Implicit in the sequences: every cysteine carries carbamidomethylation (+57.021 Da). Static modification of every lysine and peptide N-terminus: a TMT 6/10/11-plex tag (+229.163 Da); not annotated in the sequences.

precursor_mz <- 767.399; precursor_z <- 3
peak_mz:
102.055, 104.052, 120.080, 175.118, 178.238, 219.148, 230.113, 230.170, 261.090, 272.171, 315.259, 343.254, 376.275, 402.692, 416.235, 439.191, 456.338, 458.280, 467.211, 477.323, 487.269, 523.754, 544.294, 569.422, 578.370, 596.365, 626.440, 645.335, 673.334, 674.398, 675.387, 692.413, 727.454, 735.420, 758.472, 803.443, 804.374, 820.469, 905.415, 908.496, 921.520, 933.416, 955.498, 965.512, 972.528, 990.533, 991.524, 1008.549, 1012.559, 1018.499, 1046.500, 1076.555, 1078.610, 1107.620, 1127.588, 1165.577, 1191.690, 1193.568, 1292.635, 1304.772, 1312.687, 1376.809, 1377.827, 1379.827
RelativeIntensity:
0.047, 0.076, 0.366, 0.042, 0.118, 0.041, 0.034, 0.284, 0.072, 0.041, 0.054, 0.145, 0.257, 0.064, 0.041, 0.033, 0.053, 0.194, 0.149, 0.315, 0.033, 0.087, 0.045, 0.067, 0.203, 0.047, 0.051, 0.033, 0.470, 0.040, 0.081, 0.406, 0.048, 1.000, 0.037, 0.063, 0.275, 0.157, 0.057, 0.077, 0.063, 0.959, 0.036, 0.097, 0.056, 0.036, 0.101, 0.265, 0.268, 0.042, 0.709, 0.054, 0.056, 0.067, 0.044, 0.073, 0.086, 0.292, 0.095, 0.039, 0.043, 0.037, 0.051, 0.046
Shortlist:
1. GEAGEMELFVSTQNTTK [almost certain, 99%]
PTMs: only the fixed ones; Elemental formula: C93[13C]8H164N22[15N]2O34S; Bonds covered: 15 of 16; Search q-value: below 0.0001; Source protein: Xanthine dehydrogenase/oxidase (XDH, Q9MYW6); Residues: 754-770; Organism: Felis catus; Order not fixed by the main ion series: G1-E2
Marked peaks: 102.055 is E immonium, 104.052 is M immonium, 120.080 is F immonium, 230.113 is internal TQ, 230.170 is tag ion, 261.090 is internal EM, 376.275 is y1, 416.235 is b2, 477.323 is y2, 487.269 is b3, 544.294 is b4, 578.370 is y3, 645.335 is a5, 673.334 is b5, 674.398 is y4-18, 675.387 is y4-17, 692.413 is y4, 803.443 is y5-17, 804.374 is b6, 820.469 is y5, 905.415 is a7, 921.520 is y6, 933.416 is b7, 990.533 is y7-18, 991.524 is y7-17, 1008.549 is y7, 1018.499 is a8, 1046.500 is b8, 1107.620 is y8, 1165.577 is a9, 1193.568 is b9, 1292.635 is b10
Probably mixed in: LLLGPGPSNLAPR (2+), giving 175.118 is y1, 272.171 is y2, 456.338 is b2, 569.422 is b3, 626.440 is b4, 908.496 is y9, 965.512 is y10, 1191.690 is y12

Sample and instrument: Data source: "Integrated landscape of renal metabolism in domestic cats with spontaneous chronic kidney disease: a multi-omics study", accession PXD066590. The biological source of the sample is Felis catus. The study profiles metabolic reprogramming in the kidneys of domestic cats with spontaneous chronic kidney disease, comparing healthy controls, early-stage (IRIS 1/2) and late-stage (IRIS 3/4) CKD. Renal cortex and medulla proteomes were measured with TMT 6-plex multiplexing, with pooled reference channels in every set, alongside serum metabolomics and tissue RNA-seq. Sample conditions: material: kidney cortex. Digested with trypsin. Analysis was carried out on Orbitrap Fusion Lumos.